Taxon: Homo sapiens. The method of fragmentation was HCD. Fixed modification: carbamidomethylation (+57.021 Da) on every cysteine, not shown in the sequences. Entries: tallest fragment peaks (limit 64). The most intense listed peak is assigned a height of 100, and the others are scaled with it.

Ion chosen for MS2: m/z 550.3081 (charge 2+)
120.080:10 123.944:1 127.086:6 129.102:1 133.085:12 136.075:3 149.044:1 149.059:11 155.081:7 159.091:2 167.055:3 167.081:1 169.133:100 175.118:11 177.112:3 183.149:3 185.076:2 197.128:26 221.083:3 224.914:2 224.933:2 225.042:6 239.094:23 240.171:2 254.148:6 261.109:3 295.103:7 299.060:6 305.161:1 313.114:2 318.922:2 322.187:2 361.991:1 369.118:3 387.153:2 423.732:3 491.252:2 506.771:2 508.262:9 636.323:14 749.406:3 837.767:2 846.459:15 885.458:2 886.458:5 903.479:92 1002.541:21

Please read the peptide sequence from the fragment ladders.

Precursor m/z 550.3081 at 2+ works out to 1098.602 Da neutral mass.

Take water plus a proton (19.018) as the start and read the y series from the C-terminus:
y1 175.118: +156.100 = R
y2 322.187: +147.069 = F
y3 508.262: +186.075 = W
y4 636.323: +128.061 = Q
y5 749.406: +113.083 = L/I
y6 846.459: +97.053 = P
y7 903.479: +57.020 = G
y8 1002.541: +99.062 = V
Step from the final y ion to the whole peptide (MH+): 97.07 = P

b ions, from the N-terminus, starting at a proton (1.007):
b2 197.128: +196.121 = a gap (could be P + V, in either order)
b3 254.148: +57.020 = G

PVGPIQWFR matches; calculated mass 1098.597 Da. These steps cannot tell L from I.

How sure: 99%
Identified fragments: [(175.118, "y1"), (322.187, "y2"), (508.262, "y3"), (636.323, "y4"), (749.406, "y5"), (846.459, "y6"), (423.732, "y6(2+)"), (903.479, "y7"), (1002.541, "y8"), (197.128, "b2"), (254.148, "b3"), (305.161, "y2-NH3"), (886.458, "y7-NH3"), (169.133, "a2"), (127.086, "int GP-CO"), (155.081, "int GP"), (120.080, "imm. F"), (159.091, "imm. W")]